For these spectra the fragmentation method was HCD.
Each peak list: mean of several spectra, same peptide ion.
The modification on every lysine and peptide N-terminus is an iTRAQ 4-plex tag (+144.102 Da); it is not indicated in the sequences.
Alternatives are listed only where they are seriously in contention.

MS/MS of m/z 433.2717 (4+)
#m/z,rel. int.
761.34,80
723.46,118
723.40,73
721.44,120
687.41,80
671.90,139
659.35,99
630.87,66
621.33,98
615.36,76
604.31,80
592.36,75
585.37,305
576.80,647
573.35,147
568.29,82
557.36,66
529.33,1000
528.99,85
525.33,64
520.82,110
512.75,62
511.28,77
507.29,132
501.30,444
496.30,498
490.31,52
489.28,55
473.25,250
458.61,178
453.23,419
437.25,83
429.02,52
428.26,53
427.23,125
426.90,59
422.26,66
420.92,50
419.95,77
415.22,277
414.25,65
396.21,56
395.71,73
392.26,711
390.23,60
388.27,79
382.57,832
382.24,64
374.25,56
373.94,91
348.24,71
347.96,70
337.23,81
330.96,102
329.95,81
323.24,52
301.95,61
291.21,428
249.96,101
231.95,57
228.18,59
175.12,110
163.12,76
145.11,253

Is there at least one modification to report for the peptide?
None.

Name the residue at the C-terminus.
That is arginine (R).

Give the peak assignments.
intact tag	145.11
y1	175.12
y8(3+)	382.57
b8(3+)	419.95
y9(3+)	420.92
p-NH3(4+)	429.02
y7(2+)	437.25
y10(3+)	458.61
y4	473.25
b10(3+)	490.31
y11(3+)	496.30
y8(2+)	573.35
b4	585.37
y9(2+)	630.87
y10(2+)	687.41

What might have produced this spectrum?
  VLLDKGAKPNSR - secure

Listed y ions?
y1, y4, y7, y8, y9, y10 and y11.